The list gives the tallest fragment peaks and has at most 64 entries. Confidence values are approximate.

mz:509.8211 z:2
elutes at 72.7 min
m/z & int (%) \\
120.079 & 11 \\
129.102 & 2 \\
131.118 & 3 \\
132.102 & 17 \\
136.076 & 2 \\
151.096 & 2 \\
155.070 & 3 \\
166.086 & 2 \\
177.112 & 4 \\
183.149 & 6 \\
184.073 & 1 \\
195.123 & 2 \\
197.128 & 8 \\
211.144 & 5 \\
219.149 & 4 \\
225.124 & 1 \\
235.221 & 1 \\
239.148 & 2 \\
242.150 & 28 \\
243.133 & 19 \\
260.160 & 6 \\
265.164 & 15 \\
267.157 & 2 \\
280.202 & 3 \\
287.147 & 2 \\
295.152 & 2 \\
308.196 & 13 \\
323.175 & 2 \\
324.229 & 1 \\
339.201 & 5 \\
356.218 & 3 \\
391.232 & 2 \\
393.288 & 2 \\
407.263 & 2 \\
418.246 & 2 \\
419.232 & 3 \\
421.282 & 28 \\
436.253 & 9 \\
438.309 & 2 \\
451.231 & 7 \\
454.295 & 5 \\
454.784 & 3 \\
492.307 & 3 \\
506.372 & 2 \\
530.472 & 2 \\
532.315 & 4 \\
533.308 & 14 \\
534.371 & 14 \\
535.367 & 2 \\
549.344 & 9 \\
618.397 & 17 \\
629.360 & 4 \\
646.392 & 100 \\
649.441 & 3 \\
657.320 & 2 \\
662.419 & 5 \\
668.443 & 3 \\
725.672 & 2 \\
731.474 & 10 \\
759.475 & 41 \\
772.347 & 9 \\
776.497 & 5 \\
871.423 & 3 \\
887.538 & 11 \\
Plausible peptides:
#1 IPQPPILQL [98%]
Molecular formula: C49H83N11O12; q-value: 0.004; Protein match: Protein transport protein Sec24A (SEC24A, O95486); Protein positions: 965-973; Species: Homo sapiens
Matched peaks:
132.102 → y1
183.149 → a2
211.144 → b2
242.150 → y2-H2O
243.133 → y2-NH3
260.160 → y2
308.196 → internal PPI
324.229 → internal PIL
339.201 → b3
356.218 → y3-NH3
418.246 → b4-H2O
419.232 → b4-NH3
421.282 → internal PPIL
436.253 → b4
533.308 → b5
549.344 → internal PPILQ
618.397 → a6
629.360 → b6-NH3
646.392 → b6
759.475 → b7
887.538 → b8

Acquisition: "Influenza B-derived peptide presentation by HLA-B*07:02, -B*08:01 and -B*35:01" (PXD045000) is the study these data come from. The sample material stems from Homo sapiens. Measurement was carried out with no protease digestion. The data come from Q Exactive.